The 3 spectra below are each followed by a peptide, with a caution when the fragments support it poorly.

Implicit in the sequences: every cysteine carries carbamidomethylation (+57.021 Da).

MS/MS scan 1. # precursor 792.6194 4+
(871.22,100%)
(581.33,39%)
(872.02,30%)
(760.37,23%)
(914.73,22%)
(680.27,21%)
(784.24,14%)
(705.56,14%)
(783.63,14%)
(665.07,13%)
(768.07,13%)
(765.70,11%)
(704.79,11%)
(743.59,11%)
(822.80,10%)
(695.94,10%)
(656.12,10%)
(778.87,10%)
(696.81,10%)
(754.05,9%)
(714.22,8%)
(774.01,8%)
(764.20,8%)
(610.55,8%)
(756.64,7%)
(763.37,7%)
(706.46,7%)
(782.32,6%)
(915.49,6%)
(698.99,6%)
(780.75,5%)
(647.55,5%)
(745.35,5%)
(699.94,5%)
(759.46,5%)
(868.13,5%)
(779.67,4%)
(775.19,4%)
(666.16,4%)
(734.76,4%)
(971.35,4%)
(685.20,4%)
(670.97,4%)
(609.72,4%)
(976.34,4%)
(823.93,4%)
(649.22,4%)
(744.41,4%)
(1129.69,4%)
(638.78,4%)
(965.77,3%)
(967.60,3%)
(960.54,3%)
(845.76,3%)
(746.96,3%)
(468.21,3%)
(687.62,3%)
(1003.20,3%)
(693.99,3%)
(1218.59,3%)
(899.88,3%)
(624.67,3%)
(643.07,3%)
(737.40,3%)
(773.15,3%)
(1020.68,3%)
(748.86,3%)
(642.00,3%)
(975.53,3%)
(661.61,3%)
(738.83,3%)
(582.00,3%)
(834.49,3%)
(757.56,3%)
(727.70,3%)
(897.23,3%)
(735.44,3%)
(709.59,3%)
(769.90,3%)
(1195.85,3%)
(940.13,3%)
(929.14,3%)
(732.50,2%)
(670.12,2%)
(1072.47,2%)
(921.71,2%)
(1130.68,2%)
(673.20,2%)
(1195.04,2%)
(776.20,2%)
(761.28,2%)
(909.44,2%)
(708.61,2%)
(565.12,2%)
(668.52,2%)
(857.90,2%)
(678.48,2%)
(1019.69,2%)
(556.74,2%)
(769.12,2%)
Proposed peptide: RES[Phospho]LTSFGNGPLSPGGPSKPGGGGGGPGSSSTSR with an M+1 precursor
Certainty: 0.45
Runners-up: RESLTS[Phospho]FGNGPLSPGGPSKPGGGGGGPGSSSTSR with an M+1 precursor (0.15); RESLT[Phospho]SFGNGPLSPGGPSKPGGGGGGPGSSSTSR with an M+1 precursor (0.10); RESLT[Phospho]SFGN[Deamidated]GPLSPGGPSKPGGGGGGPGSSSTSR (0.05)
Fragment annotation for the first candidate: 468.21 is b4-H3PO4, 581.33 is y21³⁺, 665.07 is b13-H3PO4²⁺, 680.27 is y24³⁺, 714.22 is b13²⁺, 760.37 is y8-H2O, 761.28 is y8-H2O isotope, 765.70 is y18²⁺, 768.07 is parent-H3PO4⁴⁺, 822.80 is y20²⁺, 871.22 is y21²⁺, 914.73 is y22²⁺, 1072.47 is b9

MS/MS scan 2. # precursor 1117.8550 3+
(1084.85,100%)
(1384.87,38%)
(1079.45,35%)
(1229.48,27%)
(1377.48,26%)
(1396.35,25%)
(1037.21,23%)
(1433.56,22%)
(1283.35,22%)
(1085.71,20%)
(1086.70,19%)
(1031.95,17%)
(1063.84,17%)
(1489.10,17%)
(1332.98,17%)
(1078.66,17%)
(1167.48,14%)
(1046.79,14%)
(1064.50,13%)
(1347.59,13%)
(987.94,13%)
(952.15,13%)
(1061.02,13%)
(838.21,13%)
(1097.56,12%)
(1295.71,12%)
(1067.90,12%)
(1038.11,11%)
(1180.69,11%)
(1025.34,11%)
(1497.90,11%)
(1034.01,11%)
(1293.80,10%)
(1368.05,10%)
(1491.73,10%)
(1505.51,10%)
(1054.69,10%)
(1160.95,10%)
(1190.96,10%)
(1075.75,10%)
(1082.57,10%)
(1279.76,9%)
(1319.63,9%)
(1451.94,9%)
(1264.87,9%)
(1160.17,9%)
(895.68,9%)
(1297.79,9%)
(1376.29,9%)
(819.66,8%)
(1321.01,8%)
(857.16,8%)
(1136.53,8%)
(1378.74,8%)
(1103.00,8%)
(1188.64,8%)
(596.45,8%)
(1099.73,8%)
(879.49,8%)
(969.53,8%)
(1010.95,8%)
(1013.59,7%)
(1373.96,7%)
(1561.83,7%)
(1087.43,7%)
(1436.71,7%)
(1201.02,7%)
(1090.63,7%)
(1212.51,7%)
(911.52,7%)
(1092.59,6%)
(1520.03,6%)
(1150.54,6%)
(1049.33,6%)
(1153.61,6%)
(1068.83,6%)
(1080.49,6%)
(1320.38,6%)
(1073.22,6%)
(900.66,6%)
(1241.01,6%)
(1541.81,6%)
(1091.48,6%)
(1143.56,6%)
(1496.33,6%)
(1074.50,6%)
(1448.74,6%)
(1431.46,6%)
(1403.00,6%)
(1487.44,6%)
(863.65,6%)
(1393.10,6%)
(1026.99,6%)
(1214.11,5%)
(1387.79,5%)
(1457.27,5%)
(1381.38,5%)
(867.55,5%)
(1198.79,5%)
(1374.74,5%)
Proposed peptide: AAQSQLS[Phospho]QGDLVVAIDGVN[Deamidated]TDTM[Oxidation]THLEAQNK
Certainty: 0.75
Runners-up: AAQSQLS[Phospho]QGDLVVAIDGVNTDTM[Oxidation]THLEAQN[Deamidated]K (0.10)
Fragment annotation for the first candidate: 867.55 is b17²⁺, 987.94 is y18²⁺, 1025.34 is b20²⁺, 1082.57 is b21²⁺, 1084.85 is parent-H3PO4³⁺, 1087.43 is y9, 1143.56 is y21²⁺, 1180.69 is b12-H3PO4, 1188.64 is y10, 1201.02 is y22²⁺, 1229.48 is y23²⁺, 1279.76 is b13-H3PO4, 1293.80 is y24²⁺, 1377.48 is y25²⁺ or b13, 1384.87 is y26-H3PO4²⁺, 1433.56 is y26²⁺ or b28-H3PO4²⁺, 1497.90 is y27²⁺, 1561.83 is b15

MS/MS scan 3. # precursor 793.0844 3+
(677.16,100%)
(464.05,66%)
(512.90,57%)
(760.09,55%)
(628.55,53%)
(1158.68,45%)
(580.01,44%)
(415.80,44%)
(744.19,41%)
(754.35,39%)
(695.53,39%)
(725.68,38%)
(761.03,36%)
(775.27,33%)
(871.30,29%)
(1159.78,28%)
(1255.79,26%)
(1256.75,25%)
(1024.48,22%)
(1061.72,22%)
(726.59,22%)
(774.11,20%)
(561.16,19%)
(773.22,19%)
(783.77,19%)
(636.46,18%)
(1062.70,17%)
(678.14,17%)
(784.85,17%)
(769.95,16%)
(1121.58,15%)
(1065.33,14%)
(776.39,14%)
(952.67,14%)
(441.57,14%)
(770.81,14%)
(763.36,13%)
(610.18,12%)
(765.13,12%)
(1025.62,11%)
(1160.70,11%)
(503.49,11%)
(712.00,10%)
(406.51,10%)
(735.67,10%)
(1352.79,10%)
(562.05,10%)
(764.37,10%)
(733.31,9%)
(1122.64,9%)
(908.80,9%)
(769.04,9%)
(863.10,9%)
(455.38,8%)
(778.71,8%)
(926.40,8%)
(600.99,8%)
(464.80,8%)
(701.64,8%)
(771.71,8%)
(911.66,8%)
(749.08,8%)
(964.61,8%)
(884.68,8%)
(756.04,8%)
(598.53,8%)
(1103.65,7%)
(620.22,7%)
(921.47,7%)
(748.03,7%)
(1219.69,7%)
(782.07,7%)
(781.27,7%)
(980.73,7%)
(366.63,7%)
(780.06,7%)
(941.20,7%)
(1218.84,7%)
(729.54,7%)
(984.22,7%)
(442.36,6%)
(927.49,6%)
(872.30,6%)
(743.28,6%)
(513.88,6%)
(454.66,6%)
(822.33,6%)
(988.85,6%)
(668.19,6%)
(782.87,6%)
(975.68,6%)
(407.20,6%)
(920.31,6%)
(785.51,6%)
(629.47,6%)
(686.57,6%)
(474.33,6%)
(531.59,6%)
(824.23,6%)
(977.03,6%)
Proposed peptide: AATS[Phospho]PKPPPPPPPPPAPPKPETK with an M+1 precursor
Certainty: 0.85
Runners-up: AAT[Phospho]SPKPPPPPPPPPAPPKPETK with an M+1 precursor (0.10)
Too few site-determining ions to place the modification firmly.
Chemical formula: C108H171N26O32P; Matched intensity: 49%; Bonds covered: 13 of 22; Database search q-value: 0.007
Fragment annotation for the first candidate: 464.05 is b10-H3PO4²⁺, 474.33 is y4, 561.16 is b12-H3PO4²⁺ or b11²⁺, 580.01 is y11²⁺, 600.99 is b12-H2O²⁺, 610.18 is b12²⁺, 628.55 is y12²⁺, 636.46 is b6, 677.16 is y13²⁺, 712.00 is y20³⁺, 725.68 is y14²⁺, 733.31 is b7, 744.19 is b22³⁺, 760.09 is parent-H3PO4³⁺, 774.11 is y15²⁺, 871.30 is y17²⁺, 964.61 is y9, 1024.48 is b10, 1025.62 is b10 isotope, 1061.72 is y10, 1062.70 is y10 isotope, 1065.33 is b21²⁺, 1121.58 is b11, 1122.64 is b11 isotope, 1158.68 is y11, 1159.78 is y11 isotope, 1218.84 is b12, 1255.79 is y12, 1256.75 is y12 isotope, 1352.79 is y13

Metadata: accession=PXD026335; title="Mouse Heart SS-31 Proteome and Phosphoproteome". The biological source of the sample is Mus musculus. Conditions of this sample: material: heart; extract: phosphopeptide enrichment (Fe-IMAC); method: LTQ Orbitrap Velos, CID ion trap MS/MS. Proteolysis was carried out with trypsin. Which fragmentation method? CID. Fragment m/z values are accurate only to about 0.5.